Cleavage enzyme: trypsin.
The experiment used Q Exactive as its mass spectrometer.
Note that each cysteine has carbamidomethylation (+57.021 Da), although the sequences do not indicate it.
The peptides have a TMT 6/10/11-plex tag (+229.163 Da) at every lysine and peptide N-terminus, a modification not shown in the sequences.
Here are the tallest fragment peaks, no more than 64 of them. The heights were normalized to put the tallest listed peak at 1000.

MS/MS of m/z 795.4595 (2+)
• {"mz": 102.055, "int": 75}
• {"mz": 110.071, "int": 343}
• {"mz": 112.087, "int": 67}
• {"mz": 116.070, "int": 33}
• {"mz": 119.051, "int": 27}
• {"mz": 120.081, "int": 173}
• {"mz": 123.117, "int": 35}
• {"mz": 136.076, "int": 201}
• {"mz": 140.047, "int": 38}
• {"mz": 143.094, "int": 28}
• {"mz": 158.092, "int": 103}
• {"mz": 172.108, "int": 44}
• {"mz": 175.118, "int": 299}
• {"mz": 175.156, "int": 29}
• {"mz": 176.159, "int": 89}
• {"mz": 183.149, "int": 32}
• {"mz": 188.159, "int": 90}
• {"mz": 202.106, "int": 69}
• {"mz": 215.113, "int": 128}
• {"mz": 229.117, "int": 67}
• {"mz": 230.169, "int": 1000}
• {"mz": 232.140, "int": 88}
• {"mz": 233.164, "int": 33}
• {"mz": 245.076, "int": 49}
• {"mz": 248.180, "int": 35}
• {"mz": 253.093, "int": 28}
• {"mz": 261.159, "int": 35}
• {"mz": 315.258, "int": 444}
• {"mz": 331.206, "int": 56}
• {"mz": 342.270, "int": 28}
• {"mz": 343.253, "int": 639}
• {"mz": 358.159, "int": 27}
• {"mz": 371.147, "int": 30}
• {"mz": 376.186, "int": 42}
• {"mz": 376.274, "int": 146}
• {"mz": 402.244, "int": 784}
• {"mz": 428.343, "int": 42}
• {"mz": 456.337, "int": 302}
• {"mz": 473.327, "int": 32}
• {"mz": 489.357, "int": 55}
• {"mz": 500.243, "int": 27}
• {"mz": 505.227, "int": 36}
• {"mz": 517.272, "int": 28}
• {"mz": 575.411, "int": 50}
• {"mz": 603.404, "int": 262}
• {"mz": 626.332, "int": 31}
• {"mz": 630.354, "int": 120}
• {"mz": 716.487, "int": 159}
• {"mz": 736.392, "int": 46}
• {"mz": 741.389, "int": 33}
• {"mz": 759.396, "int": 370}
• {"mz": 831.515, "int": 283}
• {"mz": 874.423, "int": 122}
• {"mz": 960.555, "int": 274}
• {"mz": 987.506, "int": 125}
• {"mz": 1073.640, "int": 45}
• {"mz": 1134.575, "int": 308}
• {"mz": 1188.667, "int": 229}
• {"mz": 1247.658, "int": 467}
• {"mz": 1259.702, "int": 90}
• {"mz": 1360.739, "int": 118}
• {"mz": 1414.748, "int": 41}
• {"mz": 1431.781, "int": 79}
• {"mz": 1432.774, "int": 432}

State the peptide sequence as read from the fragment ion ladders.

In neutral form, the 2+ precursor at m/z 795.4595 has a mass of 1588.904 Da.

y series from the C-terminal end, starting value H2O + H+ (19.018):
y1 175.118: +156.100 = R
y2 232.140: +57.022 = G
y3 331.206: +99.066 = V
y4 402.244: +71.038 = A
y5 517.272: +115.028 = D
y6 630.354: +113.082 = L/I
y7 759.396: +129.042 = E
y8 874.423: +115.027 = D
y9 987.506: +113.083 = L/I
y10 1134.575: +147.069 = F
y11 1247.658: +113.083 = L/I
Step from the last y ion to MH+: 342.25 = L/I with the terminal +229.16

b-ion series, N-terminus onward, starting at 1.007 (a proton):
b1 343.253: +342.246 = L/I with the terminal +229.16
b2 456.337: +113.084 = L/I
b3 603.404: +147.067 = F
b4 716.487: +113.083 = L/I
b5 831.515: +115.028 = D
b6 960.555: +129.040 = E
b7 1073.640: +113.085 = L/I
b8 1188.667: +115.027 = D
b9 1259.702: +71.035 = A
Taking water and the last b ion from MH+ leaves 312.20 = maybe R + R

Match = IIFIDEIDAVGR, mass (calc.) = 1588.903 Da. These steps cannot tell L from I.

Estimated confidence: 0.99
What each peak is:
102.055 imm(E)
112.087 imm(R-NH3)
120.081 imm(F)
158.092 y1-NH3
175.118 y1
215.113 y2-NH3
229.117 int ID
230.169 tag ion
232.140 y2
233.164 int IF-CO
245.076 int DE
261.159 int IF
315.258 a1
331.206 y3
343.253 b1
358.159 int IDE
376.186 int FID
402.244 y4
428.343 a2
456.337 b2
500.243 y5-NH3
505.227 int FIDE
517.272 y5
575.411 a3
603.404 b3
630.354 y6
716.487 b4
741.389 y7-H2O
759.396 y7
831.515 b5
874.423 y8
960.555 b6
987.506 y9
1073.640 b7
1134.575 y10
1188.667 b8
1247.658 y11
1259.702 b9